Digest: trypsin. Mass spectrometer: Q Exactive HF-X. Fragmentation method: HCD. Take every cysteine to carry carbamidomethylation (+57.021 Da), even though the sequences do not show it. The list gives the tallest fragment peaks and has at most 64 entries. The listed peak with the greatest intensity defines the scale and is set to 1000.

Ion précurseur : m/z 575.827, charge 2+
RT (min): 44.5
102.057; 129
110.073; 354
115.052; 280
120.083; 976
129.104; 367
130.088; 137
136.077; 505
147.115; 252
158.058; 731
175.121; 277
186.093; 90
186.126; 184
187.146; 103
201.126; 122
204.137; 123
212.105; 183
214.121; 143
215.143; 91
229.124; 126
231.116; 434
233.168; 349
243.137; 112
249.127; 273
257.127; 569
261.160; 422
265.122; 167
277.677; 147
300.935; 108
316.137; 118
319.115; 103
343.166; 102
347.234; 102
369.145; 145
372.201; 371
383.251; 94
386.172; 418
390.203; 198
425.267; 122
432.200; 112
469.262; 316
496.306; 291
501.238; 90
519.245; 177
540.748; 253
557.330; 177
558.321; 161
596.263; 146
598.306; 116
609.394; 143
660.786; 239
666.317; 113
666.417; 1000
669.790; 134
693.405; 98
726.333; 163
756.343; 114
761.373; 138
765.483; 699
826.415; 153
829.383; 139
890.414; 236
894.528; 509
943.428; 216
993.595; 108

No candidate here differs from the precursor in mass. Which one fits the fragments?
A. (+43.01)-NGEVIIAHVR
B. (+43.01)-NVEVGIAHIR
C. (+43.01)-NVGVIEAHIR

B; (+43.01)-NVEVGIAHIR.

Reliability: fairly high
Ions assigned:
imm(E) 102.057
imm(H) 110.073
b1 158.058
y1 175.121
b2 257.127
b3-NH3 369.145
b3 386.172
y3 425.267
y4 496.306
y5 609.394
y6 666.417
y7 765.483
y8 894.528
y9 993.595